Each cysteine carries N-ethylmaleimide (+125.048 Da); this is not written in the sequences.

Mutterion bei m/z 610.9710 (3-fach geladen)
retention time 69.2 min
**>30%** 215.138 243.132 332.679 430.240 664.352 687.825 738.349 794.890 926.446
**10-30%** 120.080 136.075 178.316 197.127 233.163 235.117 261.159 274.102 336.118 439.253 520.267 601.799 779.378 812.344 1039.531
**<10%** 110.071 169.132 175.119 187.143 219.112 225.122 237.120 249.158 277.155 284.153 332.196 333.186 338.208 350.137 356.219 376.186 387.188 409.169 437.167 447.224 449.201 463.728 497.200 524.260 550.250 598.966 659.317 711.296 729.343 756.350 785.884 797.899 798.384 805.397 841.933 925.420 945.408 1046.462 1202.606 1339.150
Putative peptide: ELLTGDYLFDPHPGTR (confidence 0.99)
Mods: none | Molecular formula: C83H123N21O26 | Calculated monoisotopic mass: 1829.8948 Da | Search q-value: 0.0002 | Observed mass: 1829.891 Da | Peptide ends: one end was not made by the enzyme
Ion assignments: y6 664.352, a2 215.138, y4 430.240, y6++ 332.679, y13++ 738.349, y12++ 687.825, y8 926.446, b2 243.132, y14++ 794.890, y10++ 601.799, y7 779.378, int. LF-CO 233.163, b4-H2O 439.253, int. LF 261.159, imm Y 136.075, y9++ 520.267, int. TGD 274.102, imm F 120.080, int. PH 235.117, y9 1039.531, int. GDY 336.118, b2-H2O 225.122, y11++ 659.317, int. TGDY 437.167, int. GDYL 449.201, y8++ 463.728, y1 175.119, imm H 110.071, y5++ 284.153, b3 356.219, int. LFD 376.186, b3-H2O 338.208, int. YL 277.155, y13-H2O++ 729.343, int. LTGD 387.188, y14-H2O++ 785.884, y3 333.186, int. YL-CO 249.158

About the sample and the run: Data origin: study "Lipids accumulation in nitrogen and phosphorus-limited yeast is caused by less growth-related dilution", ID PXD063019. Species in the dataset: Yarrowia lipolytica and Rhodotorula toruloides. Protease: trypsin. Fragmentation method: HCD.